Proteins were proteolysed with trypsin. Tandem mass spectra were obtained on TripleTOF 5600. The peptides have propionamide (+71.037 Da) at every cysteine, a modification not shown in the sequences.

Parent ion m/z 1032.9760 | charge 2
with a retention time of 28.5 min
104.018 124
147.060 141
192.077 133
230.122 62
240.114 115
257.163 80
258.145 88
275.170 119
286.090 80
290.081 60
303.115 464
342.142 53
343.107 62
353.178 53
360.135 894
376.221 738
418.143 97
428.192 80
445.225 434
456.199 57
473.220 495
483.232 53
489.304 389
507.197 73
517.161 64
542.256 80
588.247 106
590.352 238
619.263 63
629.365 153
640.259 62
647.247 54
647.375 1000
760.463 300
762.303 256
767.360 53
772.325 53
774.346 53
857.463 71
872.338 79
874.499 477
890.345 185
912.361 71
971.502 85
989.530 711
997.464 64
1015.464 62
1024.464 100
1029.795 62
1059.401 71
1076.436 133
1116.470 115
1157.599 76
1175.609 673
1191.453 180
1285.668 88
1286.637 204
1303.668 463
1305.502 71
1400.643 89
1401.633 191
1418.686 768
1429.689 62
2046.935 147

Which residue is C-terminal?
Lysine, K.

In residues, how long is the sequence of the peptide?
17 residues long.

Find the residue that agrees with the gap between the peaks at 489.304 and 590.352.
A difference of 101.048 is observed; it matches threonine (T), residue mass 101.048.

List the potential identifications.
CQGICDQWDNLGTLTQK (99%)

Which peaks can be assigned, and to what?
a1 147.060
y2-H2O 257.163
y2-NH3 258.145
y2 275.170
b2-NH3 286.090
CD internal 290.081
b2 303.115
b3-NH3 343.107
b3 360.135
y3 376.221
CDQ internal 418.143
a4 445.225
b4-NH3 456.199
b4 473.220
y4 489.304
y5 590.352
y6-H2O 629.365
y6 647.375
y7 760.463
b6 762.303
b7-H2O 872.338
y8 874.499
b7 890.345
y9 989.530
precursor-NH3^2 1024.464
b8-NH3 1059.401
b8 1076.436
y10-H2O 1157.599
y10 1175.609
b9 1191.453
y11-H2O 1285.668
y11-NH3 1286.637
y11 1303.668
b10 1305.502
y12 1418.686

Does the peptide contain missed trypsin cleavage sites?
Missed cleavages: none.